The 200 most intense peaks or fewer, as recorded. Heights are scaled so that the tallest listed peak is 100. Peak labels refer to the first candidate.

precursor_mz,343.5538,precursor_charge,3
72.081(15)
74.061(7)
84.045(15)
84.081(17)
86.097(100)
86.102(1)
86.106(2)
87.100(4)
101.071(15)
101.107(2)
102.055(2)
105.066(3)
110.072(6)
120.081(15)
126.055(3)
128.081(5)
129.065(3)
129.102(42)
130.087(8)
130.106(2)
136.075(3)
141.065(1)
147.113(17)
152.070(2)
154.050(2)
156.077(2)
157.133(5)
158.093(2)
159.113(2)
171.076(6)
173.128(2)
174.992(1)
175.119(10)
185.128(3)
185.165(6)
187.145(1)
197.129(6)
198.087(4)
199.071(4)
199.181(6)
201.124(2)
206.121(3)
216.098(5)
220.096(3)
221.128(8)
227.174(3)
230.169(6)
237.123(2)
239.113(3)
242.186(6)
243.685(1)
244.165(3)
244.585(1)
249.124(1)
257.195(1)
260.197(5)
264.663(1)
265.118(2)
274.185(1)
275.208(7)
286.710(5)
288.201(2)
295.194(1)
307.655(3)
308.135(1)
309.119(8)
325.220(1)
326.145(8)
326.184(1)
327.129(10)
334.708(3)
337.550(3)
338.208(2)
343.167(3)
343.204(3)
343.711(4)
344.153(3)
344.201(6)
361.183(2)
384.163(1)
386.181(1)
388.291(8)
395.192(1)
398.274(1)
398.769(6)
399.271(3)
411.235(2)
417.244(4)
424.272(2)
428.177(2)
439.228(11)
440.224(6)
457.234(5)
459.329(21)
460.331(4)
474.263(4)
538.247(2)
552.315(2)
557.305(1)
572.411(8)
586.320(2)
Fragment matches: y1 +K (147.113), y1 2+ (74.061), y2 +K (275.208), y3 +L (388.291), y4 +A (459.329), y4 2+ (230.169), y5 +L (572.411), y5 2+ (286.710), b2 +QS (216.098), b4 +QL (457.234), y1-H2O (129.102), y1-NH3 (130.087), y2-H2O (257.195), y7-NH3 2+ (398.769), b2-H2O (198.087), b2-NH3 (199.071), b3-H2O (326.145), b3-NH3 (327.129), b4-H2O (439.228), b5-H2O (552.315), a1 (101.071), precursor-H2O 3+ (337.550), int LA-CO (157.133), int LA (185.128), int LL-CO (199.181), int LL (227.174), int LK (242.186), imm Q-NH3 (84.045), imm K-NH3 (84.081), imm L/I (86.097), imm K (101.107), imm L/I isotope (87.100), y1-H2O isotope (130.106), y7-NH3 2+ isotope (399.271), y4 isotope (460.331)
Candidate sequences:
1. QSQLLALKK (prob. 0.99)
Modified residues: none
Monoisotopic mass: 1027.6390 Da
Precursor error: +0.6 ppm
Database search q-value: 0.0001
Species: Bos taurus
Observed mass: 1027.640 Da
Residues the ladder does not order: Q1-S2, Q3-L4

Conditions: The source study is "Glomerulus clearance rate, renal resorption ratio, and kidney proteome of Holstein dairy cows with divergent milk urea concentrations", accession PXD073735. Source organism: Bos taurus. Enzymatic digestion was performed using trypsin. MS/MS acquired on Q Exactive HF.